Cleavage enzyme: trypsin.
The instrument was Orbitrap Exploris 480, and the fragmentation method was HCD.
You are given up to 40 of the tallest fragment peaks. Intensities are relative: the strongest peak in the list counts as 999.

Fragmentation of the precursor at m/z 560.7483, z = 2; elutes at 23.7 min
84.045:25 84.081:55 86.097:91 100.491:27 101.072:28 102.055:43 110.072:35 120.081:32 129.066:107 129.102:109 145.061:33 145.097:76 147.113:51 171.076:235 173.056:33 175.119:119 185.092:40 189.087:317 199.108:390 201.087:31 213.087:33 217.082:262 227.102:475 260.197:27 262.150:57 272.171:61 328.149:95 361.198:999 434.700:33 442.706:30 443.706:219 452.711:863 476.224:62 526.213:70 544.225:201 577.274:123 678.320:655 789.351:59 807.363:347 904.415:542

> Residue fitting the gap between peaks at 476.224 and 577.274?
The spacing of 101.050 matches threonine (T), whose residue mass is 101.048.

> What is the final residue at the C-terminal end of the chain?
Arginine, written R.

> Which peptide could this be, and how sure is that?
TDPETTDWR (99%)

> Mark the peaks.
361.198: y2, 452.711: y7(2+), 678.320: y5, 904.415: y7, 227.102: int. PE, 199.108: int. PE-28, 807.363: y6, 189.087: a2, 217.082: b2, 443.706: y7-18(2+), 544.225: b5, 577.274: y4, 175.119: y1, 328.149: int. PET, 526.213: b5-18, 476.224: y3, 789.351: y6-18, 102.055: immonium E, 185.092: int. DP-28, 213.087: int. DP, 84.045: immonium E-18

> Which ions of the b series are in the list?
b2 and b5.